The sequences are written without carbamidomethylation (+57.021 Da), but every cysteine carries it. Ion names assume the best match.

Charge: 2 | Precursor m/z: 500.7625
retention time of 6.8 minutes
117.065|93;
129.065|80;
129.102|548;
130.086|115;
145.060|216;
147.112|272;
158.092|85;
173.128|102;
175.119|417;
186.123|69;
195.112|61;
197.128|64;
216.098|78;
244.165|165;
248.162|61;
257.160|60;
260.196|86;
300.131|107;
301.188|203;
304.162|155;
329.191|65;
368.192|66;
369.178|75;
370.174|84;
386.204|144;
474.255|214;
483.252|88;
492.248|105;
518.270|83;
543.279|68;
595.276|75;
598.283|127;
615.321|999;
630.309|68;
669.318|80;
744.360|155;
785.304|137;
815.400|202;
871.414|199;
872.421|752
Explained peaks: y1 at 175.119 | y6 at 518.270 | y7 at 615.321 | y8 at 744.360 | y9 at 815.400 | y10 at 872.421 | b2 at 186.123 | b3 at 257.160 | b4 at 386.204 | b5 at 483.252 | y1-NH3 at 158.092 | b4-H2O at 368.192 | b4-NH3 at 369.178 | prec-NH3²⁺ at 492.248 | internal SG-CO at 117.065 | internal GA at 129.065 | internal SG at 145.060 | internal PSGGA at 370.174
Hits: {"KGAEPSGGAAR": "near certain"}
PTMs: none
Calculated mass: 999.5098 Da
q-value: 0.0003
From protein: Ubiquitin-conjugating enzyme E2 C (UBE2C, O00762)
Residues: 18-28
Neutral mass: 999.510 Da
Residues whose order the peaks leave open: S6-A10

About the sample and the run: Taxon: Homo sapiens. The sample: strain: HEK293T; material: cells; genotype: overexpression of Flag-tagged Amuc_2172; treatment: bait: Flag-Amuc_2172; extract: anti-Flag immunoprecipitation. Enzyme used for proteolysis: trypsin. Instrument: Orbitrap Fusion Lumos; fragmentation: HCD.